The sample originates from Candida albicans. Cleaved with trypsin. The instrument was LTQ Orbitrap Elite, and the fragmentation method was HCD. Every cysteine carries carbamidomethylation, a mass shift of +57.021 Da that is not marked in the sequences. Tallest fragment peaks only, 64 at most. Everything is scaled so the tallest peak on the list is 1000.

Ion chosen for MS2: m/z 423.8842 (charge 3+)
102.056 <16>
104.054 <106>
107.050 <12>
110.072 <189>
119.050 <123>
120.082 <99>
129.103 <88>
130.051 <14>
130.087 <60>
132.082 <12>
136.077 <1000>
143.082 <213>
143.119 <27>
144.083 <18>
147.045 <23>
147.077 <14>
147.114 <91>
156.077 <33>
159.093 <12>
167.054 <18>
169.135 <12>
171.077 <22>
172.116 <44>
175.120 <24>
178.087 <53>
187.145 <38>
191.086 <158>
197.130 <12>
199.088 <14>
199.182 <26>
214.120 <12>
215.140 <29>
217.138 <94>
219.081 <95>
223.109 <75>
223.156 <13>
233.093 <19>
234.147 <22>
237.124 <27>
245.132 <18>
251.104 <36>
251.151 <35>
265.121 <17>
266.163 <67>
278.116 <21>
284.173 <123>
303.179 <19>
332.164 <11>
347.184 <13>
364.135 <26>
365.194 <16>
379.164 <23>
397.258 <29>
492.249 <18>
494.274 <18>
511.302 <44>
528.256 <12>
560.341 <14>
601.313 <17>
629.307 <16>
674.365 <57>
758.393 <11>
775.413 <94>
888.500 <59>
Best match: YSMLTYNLHK
Posterior probability: 99%
Also possible: nothing close
PTMs: none
Theoretical neutral mass: 1268.6223 Da
Explained intensity: 75%
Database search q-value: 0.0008
From protein: Hydroxyacyl-thioester dehydratase (CAALFM_C403200CA, A0A1D8PLR8)
Location: 188-197
Protein's organism: Candida albicans
Precursor neutral mass: 1268.631 Da
Order taken from the database: Y1-S2
Peak annotations:
102.056 <16> [unassigned]
104.054 <106> [imm. M]
107.050 <12> [unassigned]
110.072 <189> [imm. H]
119.050 <123> [unassigned]
120.082 <99> [unassigned]
129.103 <88> [y1-H2O]
130.051 <14> [unassigned]
130.087 <60> [y1-NH3]
132.082 <12> [unassigned]
136.077 <1000> [imm. Y]
143.082 <213> [unassigned]
143.119 <27> [unassigned]
144.083 <18> [unassigned]
147.045 <23> [unassigned]
147.077 <14> [unassigned]
147.114 <91> [y1]
156.077 <33> [unassigned]
159.093 <12> [unassigned]
167.054 <18> [unassigned]
169.135 <12> [unassigned]
171.077 <22> [unassigned]
172.116 <44> [unassigned]
175.120 <24> [unassigned]
178.087 <53> [unassigned]
187.145 <38> [int. LT-CO]
191.086 <158> [int. SM-CO]
197.130 <12> [int. LT-H2O]
199.088 <14> [unassigned]
199.182 <26> [unassigned]
214.120 <12> [unassigned]
215.140 <29> [int. LT]
217.138 <94> [int. ML-CO]
219.081 <95> [int. SM]
223.109 <75> [a2]
223.156 <13> [int. LH-CO]
233.093 <19> [b2-H2O]
234.147 <22> [unassigned]
237.124 <27> [int. TY-CO]
245.132 <18> [int. ML]
251.104 <36> [b2]
251.151 <35> [int. LH]
265.121 <17> [int. TY]
266.163 <67> [y2-H2O]
278.116 <21> [int. YN]
284.173 <123> [y2]
303.179 <19> [unassigned]
332.164 <11> [int. SML]
347.184 <13> [unassigned]
364.135 <26> [b3-H2O]
365.194 <16> [int. NLH]
379.164 <23> [int. TYN]
397.258 <29> [y3]
492.249 <18> [int. LTYN]
494.274 <18> [y4-NH3]
511.302 <44> [y4]
528.256 <12> [int. YNLH]
560.341 <14> [unassigned]
601.313 <17> [unassigned]
629.307 <16> [unassigned]
674.365 <57> [y5]
758.393 <11> [y6-NH3]
775.413 <94> [y6]
888.500 <59> [y7]